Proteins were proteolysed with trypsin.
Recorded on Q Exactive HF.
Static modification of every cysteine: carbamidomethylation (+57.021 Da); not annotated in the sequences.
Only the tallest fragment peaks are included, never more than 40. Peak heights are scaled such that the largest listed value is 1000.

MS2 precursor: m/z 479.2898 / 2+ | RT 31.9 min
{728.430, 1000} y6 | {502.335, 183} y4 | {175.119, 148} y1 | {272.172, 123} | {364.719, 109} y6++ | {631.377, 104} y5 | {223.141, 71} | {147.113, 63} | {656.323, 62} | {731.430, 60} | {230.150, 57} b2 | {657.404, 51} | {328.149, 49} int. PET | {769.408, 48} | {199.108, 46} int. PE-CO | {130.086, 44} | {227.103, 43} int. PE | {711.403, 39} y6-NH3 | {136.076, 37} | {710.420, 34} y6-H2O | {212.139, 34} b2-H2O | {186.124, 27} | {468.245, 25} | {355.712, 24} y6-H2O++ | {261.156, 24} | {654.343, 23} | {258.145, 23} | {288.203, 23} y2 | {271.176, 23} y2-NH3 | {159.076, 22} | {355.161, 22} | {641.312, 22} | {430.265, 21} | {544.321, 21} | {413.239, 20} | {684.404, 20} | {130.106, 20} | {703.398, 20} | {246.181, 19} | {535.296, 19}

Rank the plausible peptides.
TKPETILR - 99%

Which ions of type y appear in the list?
y1, y2, y4, y5 and y6.

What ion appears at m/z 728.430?
At m/z 728.430 the ion is y6, which denotes the last 6 residues (PETILR), charge 1+.

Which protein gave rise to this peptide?
Outer envelope protein of 80 kDa (KK1_013891, A0A151SUN4), residues 281 to 288.